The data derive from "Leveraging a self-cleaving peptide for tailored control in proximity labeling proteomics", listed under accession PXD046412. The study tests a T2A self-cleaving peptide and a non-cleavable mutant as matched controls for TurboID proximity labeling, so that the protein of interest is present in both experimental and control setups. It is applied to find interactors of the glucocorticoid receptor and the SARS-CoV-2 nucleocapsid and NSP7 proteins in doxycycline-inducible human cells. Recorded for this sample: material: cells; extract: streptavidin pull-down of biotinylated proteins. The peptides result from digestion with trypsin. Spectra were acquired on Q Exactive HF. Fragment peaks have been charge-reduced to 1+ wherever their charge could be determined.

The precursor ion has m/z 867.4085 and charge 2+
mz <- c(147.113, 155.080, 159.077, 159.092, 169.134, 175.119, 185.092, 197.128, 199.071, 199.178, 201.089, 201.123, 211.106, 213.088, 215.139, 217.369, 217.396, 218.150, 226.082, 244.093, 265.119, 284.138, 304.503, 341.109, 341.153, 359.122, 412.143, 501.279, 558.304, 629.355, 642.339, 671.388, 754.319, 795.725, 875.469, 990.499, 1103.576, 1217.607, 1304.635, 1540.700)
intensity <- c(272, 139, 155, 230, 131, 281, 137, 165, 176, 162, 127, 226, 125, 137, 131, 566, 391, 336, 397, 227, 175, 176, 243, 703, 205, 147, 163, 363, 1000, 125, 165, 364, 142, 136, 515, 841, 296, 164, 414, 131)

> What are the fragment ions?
{"147.113": "y(1)", "218.150": "y(2)", "501.279": "y(4)", "558.304": "y(5)", "671.388": "y(6)", "875.469": "y(8)", "990.499": "y(9)", "1103.576": "y(10)", "244.093": "b(2)", "359.122": "b(3)", "201.123": "y(2)-NH3", "226.082": "b(2)-H2O", "341.109": "b(3)-H2O", "412.143": "b(4)-H2O", "159.077": "int(AS)", "284.138": "int(PW)", "159.092": "immonium W"}

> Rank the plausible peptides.
* ENDASNIDGFLGPWAK: 0.99

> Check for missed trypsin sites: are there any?
No site was missed.

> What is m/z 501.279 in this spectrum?
The identity of the m/z 501.279 peak is y(4): the last 4 residues (PWAK), charge 1+.

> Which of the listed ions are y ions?
y1, y2, y4, y5, y6, y8, y9 and y10.

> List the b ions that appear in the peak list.
b2 and b3.